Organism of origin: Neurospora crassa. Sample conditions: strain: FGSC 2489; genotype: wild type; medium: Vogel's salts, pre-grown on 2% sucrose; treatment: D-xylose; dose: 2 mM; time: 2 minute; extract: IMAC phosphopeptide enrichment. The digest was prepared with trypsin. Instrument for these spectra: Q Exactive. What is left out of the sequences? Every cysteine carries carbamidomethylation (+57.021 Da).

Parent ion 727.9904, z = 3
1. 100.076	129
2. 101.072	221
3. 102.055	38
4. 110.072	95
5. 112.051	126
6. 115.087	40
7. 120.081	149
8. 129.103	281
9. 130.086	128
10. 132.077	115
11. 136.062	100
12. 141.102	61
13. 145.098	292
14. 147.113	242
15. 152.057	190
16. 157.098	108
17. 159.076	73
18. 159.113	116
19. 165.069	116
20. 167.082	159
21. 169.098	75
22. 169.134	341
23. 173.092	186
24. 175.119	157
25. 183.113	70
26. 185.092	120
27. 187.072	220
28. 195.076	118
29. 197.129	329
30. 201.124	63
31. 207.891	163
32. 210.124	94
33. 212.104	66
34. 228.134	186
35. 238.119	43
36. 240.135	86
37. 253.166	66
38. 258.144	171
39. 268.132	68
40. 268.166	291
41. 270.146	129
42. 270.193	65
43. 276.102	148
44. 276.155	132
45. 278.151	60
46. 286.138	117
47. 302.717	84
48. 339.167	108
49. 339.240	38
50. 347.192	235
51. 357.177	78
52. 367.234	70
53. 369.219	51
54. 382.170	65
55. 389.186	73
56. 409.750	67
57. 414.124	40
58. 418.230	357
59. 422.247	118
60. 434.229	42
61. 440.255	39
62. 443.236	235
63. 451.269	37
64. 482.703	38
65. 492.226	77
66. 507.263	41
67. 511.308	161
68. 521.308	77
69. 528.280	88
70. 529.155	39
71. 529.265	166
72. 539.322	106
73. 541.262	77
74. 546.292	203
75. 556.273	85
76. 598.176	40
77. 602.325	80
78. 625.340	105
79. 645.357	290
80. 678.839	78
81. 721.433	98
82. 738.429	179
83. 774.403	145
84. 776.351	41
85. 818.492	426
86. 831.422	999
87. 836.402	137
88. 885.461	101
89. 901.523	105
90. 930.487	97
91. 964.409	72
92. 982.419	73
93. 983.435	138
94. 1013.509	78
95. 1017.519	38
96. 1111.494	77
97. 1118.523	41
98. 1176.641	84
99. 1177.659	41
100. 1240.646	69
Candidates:
1. TAPVAVS[Phospho]DNDDSVGEVQAAEK, probability 75%
2. TAPVAVSDNDDS[Phospho]VGEVQAAEK, probability 25%
These differ only in where the modification sits.
From protein: Methionine permease (NCU04942, Q7S3S5)
Protein's organism: Neurospora crassa
Observed mass: 2180.949 Da
Peak labels (best match): 147.11 = y1, 276.16 = y2, 347.19 = y3, 418.23 = y4, 546.29 = y5, 645.36 = y6, 774.40 = y7, 831.42 = y8, 930.49 = y9, 1017.52 = y10, 173.09 = b2, 270.15 = b3, 369.22 = b4, 440.26 = b5, 539.32 = b6, 129.10 = y1-H2O, 130.09 = y1-NH3, 258.14 = y2-H2O, 528.28 = y5-H2O, 529.27 = y5-NH3, 422.25 = b5-H2O, 521.31 = b6-H2O, 145.10 = a2, 268.13 = internal-VGE-H2O, 268.17 = internal-APV, 286.14 = internal-VGE, 339.17 = internal-EVQ-H2O, 357.18 = internal-EVQ, 367.23 = internal-PVAV, 101.07 = immonium Q, 102.06 = immonium E